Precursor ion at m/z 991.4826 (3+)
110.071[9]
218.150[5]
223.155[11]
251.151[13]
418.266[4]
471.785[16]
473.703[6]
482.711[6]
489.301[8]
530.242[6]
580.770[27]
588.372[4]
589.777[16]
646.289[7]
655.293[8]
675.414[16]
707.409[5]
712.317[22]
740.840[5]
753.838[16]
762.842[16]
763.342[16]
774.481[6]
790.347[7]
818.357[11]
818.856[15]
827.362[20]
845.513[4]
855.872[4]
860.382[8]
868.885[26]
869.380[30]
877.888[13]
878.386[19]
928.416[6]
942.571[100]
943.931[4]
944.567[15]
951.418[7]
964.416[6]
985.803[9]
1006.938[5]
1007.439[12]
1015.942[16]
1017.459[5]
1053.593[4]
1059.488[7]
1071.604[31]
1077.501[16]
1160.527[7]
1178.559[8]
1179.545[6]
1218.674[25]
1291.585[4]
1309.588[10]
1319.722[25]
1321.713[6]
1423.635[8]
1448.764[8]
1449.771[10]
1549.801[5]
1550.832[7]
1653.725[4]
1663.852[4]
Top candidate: HIEGTHDSSITMNTETFEPAVSVATVAK
Reliability: confident, 99%
Mods: none; Error: +0.9 ppm; Bond coverage: 18 of 27; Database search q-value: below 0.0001; Neutral mass: 2971.426 Da; Order not fixed by the main ion series: H1-I2, E3-D7, V21-S22, T25-V26, A27-K28
What each peak is: y2 = 218.150; y4 = 418.266; y5 = 489.301; y6 = 588.372; y8 = 774.481; y9 = 845.513; y10 = 942.571; y10^2 = 471.785; y11 = 1071.604; y12 = 1218.674; y13 = 1319.722; y14 = 1448.764; y15 = 1549.801; y16 = 1663.852; b2 = 251.151; b7 = 790.347; b9 = 964.416; b9^2 = 482.711; b10 = 1077.501; b11 = 1178.559; b11^2 = 589.777; b12 = 1309.588; b12^2 = 655.293; b13 = 1423.635; b13^2 = 712.317; b14^2 = 762.842; b15 = 1653.725; b15^2 = 827.362; b16^2 = 877.888; b17^2 = 951.418; b18^2 = 1015.942; y11-18 = 1053.593; b9-18^2 = 473.703; b10-18 = 1059.488; b10-18^2 = 530.242; b11-18 = 1160.527; b11-18^2 = 580.770; b12-18 = 1291.585; b12-18^2 = 646.289; b14-18^2 = 753.838; b15-18^2 = 818.357; b15-17^2 = 818.856; b16-18^2 = 868.885; b16-17^2 = 869.380; b18-18^2 = 1006.938; b18-17^2 = 1007.439; a2 = 223.155; precursor-17^3 = 985.803; imm. H = 110.071; b14^2+i = 763.342; b16^2+i = 878.386; y14+i = 1449.771

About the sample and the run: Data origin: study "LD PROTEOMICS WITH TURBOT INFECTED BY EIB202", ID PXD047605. The biological source of the sample is Scophthalmus maximus. Turbot were injected intraperitoneally with PBS, live Edwardsiella piscicida EIB202, or inactivated EIB202 to test how immune stimulation changes the liver lipid droplet proteome. Liver lipid droplets were isolated 48 hours after injection and analysed by label-free quantitative proteomics. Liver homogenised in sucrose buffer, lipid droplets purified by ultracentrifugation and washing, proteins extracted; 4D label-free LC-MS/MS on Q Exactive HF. Experimental condition: material: liver lipid droplets; time: 48 hours post-injection; treatment: PBS injection (control). Enzyme: trypsin. Recorded with HCD fragmentation (instrument: Q Exactive HF).